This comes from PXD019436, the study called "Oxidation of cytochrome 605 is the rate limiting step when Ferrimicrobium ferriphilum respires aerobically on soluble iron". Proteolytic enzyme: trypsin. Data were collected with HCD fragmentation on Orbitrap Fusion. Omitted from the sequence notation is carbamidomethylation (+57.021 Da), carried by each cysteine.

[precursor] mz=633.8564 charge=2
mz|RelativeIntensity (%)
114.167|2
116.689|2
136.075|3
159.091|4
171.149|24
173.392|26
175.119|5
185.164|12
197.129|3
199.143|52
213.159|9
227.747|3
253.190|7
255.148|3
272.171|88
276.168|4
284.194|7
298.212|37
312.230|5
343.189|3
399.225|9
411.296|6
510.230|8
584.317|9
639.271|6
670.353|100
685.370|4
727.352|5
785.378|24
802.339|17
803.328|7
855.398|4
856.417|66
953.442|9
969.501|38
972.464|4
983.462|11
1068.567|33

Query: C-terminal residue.
The residue is arginine (R).

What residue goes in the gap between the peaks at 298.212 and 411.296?
Here the gap is 113.084, a match for leucine or isoleucine (L/I) with its residue mass of 113.084.

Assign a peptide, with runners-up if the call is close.
VVVIADPSVDPR (secure)

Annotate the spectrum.
175.119 = y1 +R; 272.171 = y2 +P; 670.353 = y6; 785.378 = y7 +D; 856.417 = y8 +A; 969.501 = y9 +I; 1068.567 = y10 +V; 584.317 = y11(2+) +V; 199.143 = b2 +VV; 298.212 = b3 +V; 411.296 = b4 +I; 255.148 = y2-17; 171.149 = a2; 185.164 = int(VI-28); 213.159 = int(VI); 284.194 = int(VIA); 312.230 = int(VVI); 399.225 = int(VIAD)

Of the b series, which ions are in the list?
b2, b3 and b4.